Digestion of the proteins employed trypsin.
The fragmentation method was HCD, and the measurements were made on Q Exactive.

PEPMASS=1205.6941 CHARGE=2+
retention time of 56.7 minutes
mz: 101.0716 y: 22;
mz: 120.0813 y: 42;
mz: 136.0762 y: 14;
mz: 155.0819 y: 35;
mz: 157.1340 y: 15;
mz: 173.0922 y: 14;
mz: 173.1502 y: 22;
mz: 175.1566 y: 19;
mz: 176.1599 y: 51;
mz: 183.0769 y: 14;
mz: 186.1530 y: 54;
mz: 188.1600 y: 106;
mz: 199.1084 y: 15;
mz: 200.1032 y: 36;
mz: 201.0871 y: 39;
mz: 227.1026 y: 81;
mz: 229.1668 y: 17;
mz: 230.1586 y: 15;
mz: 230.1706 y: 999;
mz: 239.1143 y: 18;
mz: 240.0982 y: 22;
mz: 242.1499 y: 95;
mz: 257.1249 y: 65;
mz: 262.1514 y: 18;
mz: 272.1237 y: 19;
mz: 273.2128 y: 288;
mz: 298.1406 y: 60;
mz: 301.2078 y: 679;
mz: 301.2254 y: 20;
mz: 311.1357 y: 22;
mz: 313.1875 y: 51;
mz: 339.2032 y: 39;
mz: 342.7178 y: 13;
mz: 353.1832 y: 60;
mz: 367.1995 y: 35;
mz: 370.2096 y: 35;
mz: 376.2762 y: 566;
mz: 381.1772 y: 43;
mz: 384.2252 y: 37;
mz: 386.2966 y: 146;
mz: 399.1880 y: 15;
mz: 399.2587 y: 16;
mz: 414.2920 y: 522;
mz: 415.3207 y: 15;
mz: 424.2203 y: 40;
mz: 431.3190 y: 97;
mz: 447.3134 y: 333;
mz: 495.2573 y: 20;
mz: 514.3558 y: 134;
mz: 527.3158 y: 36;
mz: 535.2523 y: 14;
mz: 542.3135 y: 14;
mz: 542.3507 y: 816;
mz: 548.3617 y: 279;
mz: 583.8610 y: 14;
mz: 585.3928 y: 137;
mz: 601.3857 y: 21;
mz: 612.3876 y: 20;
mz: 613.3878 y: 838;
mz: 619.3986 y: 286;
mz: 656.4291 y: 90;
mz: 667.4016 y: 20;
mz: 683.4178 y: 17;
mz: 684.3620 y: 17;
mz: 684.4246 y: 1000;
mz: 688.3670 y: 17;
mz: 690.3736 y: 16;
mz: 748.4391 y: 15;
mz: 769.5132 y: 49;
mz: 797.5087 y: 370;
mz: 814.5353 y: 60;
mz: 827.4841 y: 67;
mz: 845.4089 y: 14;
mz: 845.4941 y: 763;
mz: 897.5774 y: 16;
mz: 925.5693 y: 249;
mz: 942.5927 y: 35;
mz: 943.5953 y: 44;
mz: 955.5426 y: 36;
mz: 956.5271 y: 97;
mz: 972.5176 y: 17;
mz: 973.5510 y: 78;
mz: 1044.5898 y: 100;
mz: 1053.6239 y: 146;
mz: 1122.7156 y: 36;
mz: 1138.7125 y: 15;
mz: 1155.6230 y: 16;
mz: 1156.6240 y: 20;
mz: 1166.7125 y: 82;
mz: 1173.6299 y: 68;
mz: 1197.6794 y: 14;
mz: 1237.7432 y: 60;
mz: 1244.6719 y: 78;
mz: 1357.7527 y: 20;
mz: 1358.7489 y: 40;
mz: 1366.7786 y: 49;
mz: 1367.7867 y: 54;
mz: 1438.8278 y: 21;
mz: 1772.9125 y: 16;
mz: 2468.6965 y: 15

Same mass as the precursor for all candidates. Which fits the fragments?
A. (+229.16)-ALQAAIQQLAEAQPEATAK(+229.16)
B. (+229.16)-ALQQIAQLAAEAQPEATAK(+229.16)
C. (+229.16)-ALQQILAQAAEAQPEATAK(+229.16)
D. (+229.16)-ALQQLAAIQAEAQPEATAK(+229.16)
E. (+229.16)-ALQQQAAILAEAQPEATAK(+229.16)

(+229.16)-ALQAAIQQLAEAQPEATAK(+229.16), labeled A.

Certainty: almost certain
Peak labels: 684.4246 -> b5; 230.1706 -> tag ion; 613.3878 -> b4; 542.3507 -> b3; 845.4941 -> y6; 301.2078 -> b1; 376.2762 -> y1; 414.2920 -> b2; 797.5087 -> b6; 447.3134 -> y2; 273.2128 -> a1; 619.3986 -> y4; 548.3617 -> y3; 925.5693 -> b7; 1053.6239 -> b8; 386.2966 -> a2; 585.3928 -> a4; 514.3558 -> a3; 1044.5898 -> y8; 956.5271 -> y7-NH3; 242.1499 -> int. LQ; 656.4291 -> a5; 1166.7125 -> b9; 227.1026 -> int. PE; 973.5510 -> y7; 1244.6719 -> y10; 1173.6299 -> y9; 827.4841 -> y6-H2O; 257.1249 -> int. QQ; 1237.7432 -> b10; 298.1406 -> int. PEA; 1367.7867 -> b11 13C; 313.1875 -> int. LQA; 1366.7786 -> b11; 769.5132 -> a6; 201.0871 -> int. AE; 384.2252 -> int. LQAA; 955.5426 -> y7-H2O; 200.1032 -> int. QA; 370.2096 -> int. IQQ; 155.0819 -> int. AT-H2O; 101.0716 -> imm(Q); 601.3857 -> y4-H2O; 1357.7527 -> y11; 1156.6240 -> y9-H2O 13C; 667.4016 -> b5-NH3; 272.1237 -> int. AEA; 897.5774 -> a7; 1155.6230 -> y9-H2O; 748.4391 -> y5; 1138.7125 -> a9; 199.1084 -> int. PE-CO; 399.1880 -> int. PEAT; 183.0769 -> int. AE-H2O; 173.0922 -> int. AT